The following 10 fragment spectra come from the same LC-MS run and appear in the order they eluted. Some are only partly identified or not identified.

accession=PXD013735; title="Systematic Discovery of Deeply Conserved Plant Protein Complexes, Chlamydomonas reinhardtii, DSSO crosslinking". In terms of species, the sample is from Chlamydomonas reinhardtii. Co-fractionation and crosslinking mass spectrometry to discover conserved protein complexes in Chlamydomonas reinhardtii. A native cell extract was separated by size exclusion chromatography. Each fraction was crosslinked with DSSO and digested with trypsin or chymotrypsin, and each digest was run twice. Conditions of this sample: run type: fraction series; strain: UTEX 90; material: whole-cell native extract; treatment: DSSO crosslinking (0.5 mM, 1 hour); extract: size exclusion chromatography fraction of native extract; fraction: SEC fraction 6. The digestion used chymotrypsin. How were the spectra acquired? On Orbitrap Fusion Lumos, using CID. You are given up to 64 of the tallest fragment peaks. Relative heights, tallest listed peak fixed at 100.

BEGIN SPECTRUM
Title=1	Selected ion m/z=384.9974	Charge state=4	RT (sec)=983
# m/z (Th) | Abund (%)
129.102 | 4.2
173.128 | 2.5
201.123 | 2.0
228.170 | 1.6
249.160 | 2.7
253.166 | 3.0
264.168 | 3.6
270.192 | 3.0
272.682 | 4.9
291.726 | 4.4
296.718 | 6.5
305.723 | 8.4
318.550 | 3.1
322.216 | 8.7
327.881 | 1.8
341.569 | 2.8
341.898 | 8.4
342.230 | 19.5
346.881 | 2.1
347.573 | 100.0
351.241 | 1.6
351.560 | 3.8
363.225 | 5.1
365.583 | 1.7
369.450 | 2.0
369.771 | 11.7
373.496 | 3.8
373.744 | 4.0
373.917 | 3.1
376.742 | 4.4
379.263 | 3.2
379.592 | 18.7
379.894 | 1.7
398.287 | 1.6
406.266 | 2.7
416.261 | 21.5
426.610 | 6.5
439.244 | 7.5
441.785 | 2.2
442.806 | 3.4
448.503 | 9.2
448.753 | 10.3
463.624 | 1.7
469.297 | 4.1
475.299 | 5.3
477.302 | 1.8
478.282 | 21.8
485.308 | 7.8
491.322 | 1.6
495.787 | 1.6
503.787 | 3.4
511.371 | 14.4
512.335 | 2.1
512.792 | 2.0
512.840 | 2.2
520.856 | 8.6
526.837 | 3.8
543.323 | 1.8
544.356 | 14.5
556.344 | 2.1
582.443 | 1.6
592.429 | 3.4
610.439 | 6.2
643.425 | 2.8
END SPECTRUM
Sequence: ARRIVSKAVAPKQL - strong, 85%
Formula: C68H125N23O17
Calculated monoisotopic mass: 1535.9624 Da
Precursor mass error: -1.2 ppm
Protein match: Uncharacterized protein (CHLRE_07g344900v5, A0A2K3DKV6)
Position in protein: 126-139
Marked peaks: {"y4+": 485.308, "b12+++": 426.610, "b13+++": 469.297, "b10++": 526.837, "b10+++": 351.560, "b7++": 406.266, "b8++": 441.785, "y5+": 556.344, "b9+++": 327.881, "b9++": 491.322}

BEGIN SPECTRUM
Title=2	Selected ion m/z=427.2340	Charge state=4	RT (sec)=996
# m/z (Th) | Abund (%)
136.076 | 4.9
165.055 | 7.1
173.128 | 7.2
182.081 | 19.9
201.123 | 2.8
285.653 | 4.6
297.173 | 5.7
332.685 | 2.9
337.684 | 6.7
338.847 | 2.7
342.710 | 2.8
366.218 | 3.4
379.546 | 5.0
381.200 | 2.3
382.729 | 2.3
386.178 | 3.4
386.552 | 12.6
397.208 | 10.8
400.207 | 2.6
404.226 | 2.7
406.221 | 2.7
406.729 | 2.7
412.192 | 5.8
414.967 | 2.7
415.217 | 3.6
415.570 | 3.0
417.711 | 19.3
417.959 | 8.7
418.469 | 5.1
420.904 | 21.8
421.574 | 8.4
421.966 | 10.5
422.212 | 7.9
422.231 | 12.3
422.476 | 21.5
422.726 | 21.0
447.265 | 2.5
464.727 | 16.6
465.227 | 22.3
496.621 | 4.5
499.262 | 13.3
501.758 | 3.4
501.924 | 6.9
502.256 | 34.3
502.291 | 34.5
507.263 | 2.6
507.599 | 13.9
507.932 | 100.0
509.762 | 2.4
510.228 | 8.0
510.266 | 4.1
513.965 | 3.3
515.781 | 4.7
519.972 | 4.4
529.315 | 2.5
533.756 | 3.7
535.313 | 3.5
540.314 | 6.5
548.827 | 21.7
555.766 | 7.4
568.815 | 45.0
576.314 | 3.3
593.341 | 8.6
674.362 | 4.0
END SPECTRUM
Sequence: no confident match

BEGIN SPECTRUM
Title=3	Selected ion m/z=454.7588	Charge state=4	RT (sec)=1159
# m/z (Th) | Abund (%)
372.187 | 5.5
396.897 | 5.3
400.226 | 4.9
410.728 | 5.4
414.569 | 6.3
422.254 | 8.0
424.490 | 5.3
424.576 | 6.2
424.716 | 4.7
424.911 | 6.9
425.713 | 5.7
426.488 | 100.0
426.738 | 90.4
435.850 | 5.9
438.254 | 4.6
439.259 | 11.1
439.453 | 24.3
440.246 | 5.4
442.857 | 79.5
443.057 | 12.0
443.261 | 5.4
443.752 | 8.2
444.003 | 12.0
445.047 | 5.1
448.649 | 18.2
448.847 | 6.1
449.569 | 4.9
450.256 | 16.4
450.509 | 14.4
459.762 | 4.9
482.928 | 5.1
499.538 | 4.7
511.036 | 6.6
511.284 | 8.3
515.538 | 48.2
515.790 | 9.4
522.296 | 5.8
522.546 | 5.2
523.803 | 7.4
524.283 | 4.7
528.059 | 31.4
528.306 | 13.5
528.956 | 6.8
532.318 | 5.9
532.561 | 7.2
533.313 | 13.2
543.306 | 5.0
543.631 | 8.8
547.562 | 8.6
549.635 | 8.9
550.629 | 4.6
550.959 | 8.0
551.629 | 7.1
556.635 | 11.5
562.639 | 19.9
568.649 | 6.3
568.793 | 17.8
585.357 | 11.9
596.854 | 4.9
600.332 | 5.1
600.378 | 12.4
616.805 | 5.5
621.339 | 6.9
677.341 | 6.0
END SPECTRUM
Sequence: no reliable match

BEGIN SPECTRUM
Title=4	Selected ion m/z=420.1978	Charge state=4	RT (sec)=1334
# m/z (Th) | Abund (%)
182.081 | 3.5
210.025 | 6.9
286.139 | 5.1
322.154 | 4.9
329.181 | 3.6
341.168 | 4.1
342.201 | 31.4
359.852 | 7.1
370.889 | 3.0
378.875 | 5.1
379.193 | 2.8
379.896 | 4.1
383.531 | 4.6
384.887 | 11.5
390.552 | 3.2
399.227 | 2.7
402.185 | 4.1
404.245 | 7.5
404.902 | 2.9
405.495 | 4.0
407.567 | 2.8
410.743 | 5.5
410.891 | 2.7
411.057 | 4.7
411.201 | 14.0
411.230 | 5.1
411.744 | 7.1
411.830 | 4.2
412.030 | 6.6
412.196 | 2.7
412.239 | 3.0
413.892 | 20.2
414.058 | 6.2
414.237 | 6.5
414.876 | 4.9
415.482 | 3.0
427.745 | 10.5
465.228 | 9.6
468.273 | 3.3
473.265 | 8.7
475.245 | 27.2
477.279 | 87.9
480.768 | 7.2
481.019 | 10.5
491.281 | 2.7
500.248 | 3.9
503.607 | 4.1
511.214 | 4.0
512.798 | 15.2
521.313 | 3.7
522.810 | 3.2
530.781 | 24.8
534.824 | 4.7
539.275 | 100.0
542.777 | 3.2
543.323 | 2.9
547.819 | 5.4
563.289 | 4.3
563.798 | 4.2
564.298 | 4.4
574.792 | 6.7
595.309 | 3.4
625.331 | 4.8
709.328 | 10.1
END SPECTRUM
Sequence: QGSGTYSEGGPNPGLSGL - very weak, 35%
Marked peaks: {"y6+": 543.323}

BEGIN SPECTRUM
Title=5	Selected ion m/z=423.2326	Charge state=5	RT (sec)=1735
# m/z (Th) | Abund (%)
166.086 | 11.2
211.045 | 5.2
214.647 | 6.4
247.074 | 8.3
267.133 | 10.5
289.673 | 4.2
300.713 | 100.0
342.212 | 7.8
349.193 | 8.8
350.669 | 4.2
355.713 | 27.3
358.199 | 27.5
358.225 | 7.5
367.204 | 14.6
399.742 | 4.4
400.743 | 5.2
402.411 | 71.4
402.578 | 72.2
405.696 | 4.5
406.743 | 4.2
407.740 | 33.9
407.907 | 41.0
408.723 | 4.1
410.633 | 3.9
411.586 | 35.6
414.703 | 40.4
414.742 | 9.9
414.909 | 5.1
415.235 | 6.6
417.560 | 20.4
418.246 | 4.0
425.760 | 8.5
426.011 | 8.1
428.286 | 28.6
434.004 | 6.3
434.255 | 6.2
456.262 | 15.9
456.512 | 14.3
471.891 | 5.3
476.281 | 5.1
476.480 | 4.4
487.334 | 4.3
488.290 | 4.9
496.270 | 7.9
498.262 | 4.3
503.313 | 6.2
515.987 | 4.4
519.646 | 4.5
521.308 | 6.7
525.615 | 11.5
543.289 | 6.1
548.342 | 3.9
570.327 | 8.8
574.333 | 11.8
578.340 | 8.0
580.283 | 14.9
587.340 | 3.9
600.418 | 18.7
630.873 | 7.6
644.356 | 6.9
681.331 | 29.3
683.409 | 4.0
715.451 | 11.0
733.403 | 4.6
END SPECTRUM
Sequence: unassigned

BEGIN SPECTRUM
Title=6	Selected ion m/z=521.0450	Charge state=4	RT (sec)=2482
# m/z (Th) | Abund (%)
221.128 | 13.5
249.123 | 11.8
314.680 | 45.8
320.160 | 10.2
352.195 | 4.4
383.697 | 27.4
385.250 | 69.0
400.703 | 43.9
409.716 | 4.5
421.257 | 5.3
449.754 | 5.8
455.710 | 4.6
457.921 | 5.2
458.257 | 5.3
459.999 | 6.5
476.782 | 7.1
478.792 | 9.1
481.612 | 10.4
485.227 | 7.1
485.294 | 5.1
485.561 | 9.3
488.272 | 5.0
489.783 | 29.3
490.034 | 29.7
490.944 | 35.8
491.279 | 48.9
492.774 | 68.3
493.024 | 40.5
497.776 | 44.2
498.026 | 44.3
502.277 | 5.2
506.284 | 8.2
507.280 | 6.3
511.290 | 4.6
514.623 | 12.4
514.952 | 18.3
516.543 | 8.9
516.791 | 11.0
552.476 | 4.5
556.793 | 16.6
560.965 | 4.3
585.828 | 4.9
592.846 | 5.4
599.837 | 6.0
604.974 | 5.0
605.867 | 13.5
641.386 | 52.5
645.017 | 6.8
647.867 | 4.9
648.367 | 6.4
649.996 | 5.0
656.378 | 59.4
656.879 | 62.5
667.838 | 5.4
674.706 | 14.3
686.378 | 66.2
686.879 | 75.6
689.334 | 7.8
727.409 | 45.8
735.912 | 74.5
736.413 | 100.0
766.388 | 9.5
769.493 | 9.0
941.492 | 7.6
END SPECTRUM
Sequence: RSRLDGDAGLAPSVRERLL - strong, 90%
Formula: C87H153N31O28
Calculated monoisotopic mass: 2080.1501 Da
Precursor mass error: +0.4 ppm
Protein match: Peptidase M11 gametolysin domain-containing protein (CHLRE_05g232600v5, A0A2K3DRV8)
Position in protein: 428-446
Marked peaks: {"y12++": 641.386, "y14++": 727.409, "b5++": 314.680, "b7++": 400.703, "b11++": 556.793, "y11++": 605.867, "p-NH3++++": 516.791, "p-H2O++++": 516.543, "y8-NH3++": 476.782, "y8++": 485.294, "b16+++": 560.965}

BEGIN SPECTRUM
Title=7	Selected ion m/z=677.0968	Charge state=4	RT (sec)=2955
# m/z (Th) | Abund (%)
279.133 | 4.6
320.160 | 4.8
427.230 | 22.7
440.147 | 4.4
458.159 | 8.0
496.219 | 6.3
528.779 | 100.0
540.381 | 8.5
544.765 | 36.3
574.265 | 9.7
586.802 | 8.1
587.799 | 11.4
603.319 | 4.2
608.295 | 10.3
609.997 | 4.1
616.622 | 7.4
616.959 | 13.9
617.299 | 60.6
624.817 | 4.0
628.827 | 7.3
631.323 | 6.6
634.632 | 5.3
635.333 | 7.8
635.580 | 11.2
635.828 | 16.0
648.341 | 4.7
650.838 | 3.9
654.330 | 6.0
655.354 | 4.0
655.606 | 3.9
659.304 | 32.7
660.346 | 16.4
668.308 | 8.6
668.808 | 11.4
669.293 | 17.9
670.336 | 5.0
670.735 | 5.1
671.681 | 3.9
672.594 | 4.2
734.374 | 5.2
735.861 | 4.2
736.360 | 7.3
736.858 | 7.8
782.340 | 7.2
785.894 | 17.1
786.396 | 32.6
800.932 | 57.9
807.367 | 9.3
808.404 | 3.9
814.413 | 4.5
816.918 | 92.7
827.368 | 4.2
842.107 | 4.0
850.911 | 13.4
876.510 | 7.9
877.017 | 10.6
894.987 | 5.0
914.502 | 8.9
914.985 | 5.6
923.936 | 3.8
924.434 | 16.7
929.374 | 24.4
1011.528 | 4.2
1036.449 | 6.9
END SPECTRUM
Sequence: none found

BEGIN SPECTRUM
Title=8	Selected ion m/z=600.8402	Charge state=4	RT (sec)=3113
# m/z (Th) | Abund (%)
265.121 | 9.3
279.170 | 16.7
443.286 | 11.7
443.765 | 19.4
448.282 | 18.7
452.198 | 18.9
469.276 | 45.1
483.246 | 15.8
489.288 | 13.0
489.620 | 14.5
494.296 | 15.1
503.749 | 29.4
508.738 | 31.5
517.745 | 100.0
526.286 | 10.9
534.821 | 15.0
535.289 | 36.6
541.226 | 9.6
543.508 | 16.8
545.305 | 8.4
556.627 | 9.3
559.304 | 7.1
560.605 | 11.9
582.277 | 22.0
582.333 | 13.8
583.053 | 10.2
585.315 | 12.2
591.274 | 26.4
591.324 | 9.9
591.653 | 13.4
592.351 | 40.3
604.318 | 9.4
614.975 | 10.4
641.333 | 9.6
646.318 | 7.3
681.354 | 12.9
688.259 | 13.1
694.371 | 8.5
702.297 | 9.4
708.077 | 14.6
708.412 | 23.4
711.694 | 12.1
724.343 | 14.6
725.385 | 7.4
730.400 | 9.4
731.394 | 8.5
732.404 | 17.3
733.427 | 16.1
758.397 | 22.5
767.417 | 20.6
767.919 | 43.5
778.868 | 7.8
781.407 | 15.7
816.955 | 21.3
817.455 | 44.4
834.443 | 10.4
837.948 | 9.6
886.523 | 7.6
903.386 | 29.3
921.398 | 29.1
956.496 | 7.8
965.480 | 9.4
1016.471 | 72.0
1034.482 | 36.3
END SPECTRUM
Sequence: AKTIGGVVITVARPAKAGPNYGPY - weak, 50%
Marked peaks: {"b22+++ isotope": 708.412, "y15++": 781.407, "b22+++": 708.077, "y13++": 681.354, "y16++": 837.948}

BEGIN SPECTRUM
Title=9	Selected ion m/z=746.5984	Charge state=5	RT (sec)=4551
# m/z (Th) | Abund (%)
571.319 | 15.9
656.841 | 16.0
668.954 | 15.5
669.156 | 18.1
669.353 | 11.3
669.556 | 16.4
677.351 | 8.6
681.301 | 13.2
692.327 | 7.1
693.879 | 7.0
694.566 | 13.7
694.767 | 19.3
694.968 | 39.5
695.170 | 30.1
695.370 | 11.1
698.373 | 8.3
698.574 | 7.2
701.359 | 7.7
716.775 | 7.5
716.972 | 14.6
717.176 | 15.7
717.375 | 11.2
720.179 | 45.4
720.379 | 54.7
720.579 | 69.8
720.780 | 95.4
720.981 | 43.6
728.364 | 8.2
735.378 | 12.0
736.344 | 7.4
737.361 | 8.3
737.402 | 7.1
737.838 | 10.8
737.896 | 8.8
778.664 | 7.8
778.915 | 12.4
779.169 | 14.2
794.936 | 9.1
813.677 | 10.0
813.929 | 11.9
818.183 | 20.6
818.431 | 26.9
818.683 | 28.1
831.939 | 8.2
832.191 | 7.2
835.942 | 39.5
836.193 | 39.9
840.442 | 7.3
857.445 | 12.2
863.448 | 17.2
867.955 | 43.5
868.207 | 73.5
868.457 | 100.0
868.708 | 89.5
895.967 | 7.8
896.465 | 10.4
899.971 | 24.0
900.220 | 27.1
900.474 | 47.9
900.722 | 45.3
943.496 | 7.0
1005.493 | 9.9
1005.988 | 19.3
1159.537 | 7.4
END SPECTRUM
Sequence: unassigned

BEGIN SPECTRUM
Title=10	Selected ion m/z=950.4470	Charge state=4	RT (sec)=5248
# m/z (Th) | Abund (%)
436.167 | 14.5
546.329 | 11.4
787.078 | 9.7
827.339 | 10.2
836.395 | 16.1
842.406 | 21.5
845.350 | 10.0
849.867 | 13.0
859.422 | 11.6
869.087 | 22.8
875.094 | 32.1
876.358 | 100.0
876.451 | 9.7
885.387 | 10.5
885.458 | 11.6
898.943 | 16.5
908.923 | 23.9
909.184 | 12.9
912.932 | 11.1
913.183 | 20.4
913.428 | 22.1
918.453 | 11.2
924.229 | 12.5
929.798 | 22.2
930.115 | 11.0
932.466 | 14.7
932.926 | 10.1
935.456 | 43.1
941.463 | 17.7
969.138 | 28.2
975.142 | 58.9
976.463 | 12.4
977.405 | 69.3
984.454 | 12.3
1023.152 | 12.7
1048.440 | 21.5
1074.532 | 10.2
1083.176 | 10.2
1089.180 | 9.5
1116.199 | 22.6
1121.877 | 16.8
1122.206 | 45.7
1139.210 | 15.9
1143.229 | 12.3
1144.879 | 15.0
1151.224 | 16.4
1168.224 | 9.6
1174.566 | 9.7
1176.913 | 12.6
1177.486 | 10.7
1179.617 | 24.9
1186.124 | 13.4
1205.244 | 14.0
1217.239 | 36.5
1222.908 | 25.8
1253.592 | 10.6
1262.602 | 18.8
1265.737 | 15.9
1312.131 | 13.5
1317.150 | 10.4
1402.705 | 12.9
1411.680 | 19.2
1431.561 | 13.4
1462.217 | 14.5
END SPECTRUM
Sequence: unknown